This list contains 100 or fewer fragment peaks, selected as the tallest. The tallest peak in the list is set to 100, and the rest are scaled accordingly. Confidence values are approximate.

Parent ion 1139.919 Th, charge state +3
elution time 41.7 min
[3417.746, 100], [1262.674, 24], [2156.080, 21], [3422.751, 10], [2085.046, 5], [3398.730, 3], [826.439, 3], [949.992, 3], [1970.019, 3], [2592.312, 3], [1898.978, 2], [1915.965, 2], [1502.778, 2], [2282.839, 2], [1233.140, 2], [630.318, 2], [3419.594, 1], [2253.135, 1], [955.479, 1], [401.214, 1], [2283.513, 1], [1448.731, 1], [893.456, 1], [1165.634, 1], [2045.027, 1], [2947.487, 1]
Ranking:
1) ISYRPGGVTAMIQGAPDALADAPPIEPVSAAPER, probability 90%
PTMs: none
Elemental formula: C150H241N41O48S
Matched intensity: 88%
From protein: histidine kinase (CCNA_03675, A0A0H3CCT3)
Protein positions: 447-480
Protein's organism: Caulobacter vibrioides
Order taken from the database: I1-A15, P16-A18, P24-I25, P27-V28, S29-A31, P32-R34
Annotation:
401.214 y3
630.318 y6
826.439 y8
893.456 b18^2+
949.992 b19^2+
955.479 y9
1262.674 y12
1448.731 y14
1502.778 b15
1898.978 b19
1915.965 y19
1970.019 b20
2085.046 b21
2156.080 b22
2253.135 b23
2592.312 b26
3417.746 parent

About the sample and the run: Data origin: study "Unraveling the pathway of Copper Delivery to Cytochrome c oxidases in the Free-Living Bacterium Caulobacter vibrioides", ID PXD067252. The sample is from Caulobacter vibrioides NA1000. Sample details: strain: NA1000; material: whole cells. Enzyme used for proteolysis: trypsin. Instrument used: timsTOF Pro.